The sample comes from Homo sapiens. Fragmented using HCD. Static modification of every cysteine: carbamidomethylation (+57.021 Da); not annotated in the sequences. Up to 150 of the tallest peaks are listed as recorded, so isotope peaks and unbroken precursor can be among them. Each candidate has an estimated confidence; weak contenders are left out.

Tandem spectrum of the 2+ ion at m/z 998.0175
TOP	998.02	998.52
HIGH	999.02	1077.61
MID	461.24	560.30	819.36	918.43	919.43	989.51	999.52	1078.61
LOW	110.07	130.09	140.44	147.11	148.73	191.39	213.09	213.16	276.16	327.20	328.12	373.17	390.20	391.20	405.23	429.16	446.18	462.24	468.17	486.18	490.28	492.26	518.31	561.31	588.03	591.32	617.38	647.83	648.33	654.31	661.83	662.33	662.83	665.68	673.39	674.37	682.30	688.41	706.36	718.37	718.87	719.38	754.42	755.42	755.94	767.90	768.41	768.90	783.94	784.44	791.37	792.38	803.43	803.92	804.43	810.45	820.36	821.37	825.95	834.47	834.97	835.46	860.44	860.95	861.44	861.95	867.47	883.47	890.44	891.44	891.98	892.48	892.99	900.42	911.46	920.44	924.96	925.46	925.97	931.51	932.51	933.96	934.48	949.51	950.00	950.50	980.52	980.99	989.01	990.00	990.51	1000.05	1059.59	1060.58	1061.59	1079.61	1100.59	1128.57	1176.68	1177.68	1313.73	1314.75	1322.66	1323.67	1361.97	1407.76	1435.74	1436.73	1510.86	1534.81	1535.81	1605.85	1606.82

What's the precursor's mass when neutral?
A neutral mass of 1994.020 Da follows from (m/z − 1.00728) × 2.

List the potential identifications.
PDDTGPVHVPLGHIVANEK
Match probability: 99%

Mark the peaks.
precursor^2+ isotope 998.52, precursor^2+ 998.02, precursor^2+ 2nd isotope 999.02, y10 1077.61, b9 918.43, y10 isotope 1078.61, b8 819.36, precursor^2+ 3rd isotope 999.52, precursor-17^2+ 989.51, y4 461.24, b9 isotope 919.43, y5 560.30, y16^2+ 834.47, y16^2+ isotope 834.97, y17^2+ 891.98, b18^2+ isotope 925.46, b18^2+ 924.96, y17^2+ isotope 892.48, y11 1176.68, y3 390.20, y12 1313.73, b8 isotope 820.36, b13^2+ 661.83, precursor-18^2+ 989.01, y10 2nd isotope 1079.61, a9 890.44, y16^2+ 2nd isotope 835.46, y11 isotope 1177.68, b15 isotope 1535.81, b14 1435.74, a8 791.37, y17^2+ 2nd isotope 892.99, b17^2+ 860.44, b15 1534.81, y15^2+ 783.94, b9 2nd isotope 920.44, b7 682.30, b13^2+ isotope 662.33, b3 328.12, y10-17 1060.58, a7 654.31, y6 673.39, b14^2+ 718.37, y8 867.47, internal-PLGHIV 617.38, b17^2+ isotope 860.95, b13 1322.66, b13 isotope 1323.67, b15^2+ 767.90, y7 810.45, a9 isotope 891.44, y10-17 isotope 1061.59, internal-PLGHI 518.31, y4 isotope 462.24, b16 1605.85, b13^2+ 2nd isotope 662.83, y2 276.16, y10-18 1059.59, b8 2nd isotope 821.37, b14 isotope 1436.73, y15^2+ isotope 784.44, b15^2+ isotope 768.41, b14^2+ isotope 718.87, b5 486.18, b4 429.16, b9-18 900.42, b14^2+ 2nd isotope 719.38, y3 isotope 391.20, internal-PLGH 405.23, immonium H 110.07, y17-17^2+ 883.47, y5 isotope 561.31, y16-17^2+ 825.95, y3-17 373.17, b11 1128.57, b5-18 468.17, y1 147.11, internal-IV 213.16, b2 213.09, y1-17 130.09

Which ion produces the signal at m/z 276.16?
The peak at m/z 276.16 belongs to y2, i.e. the last 2 residues (EK), charge 1+.

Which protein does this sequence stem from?
Fanconi anemia core complex-associated protein 24 (FAAP24, Q9BTP7), residues 6 to 24.

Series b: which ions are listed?
b2, b3, b4, b5, b7, b8, b9, b11, b13, b14, b15, b16, b17 and b18.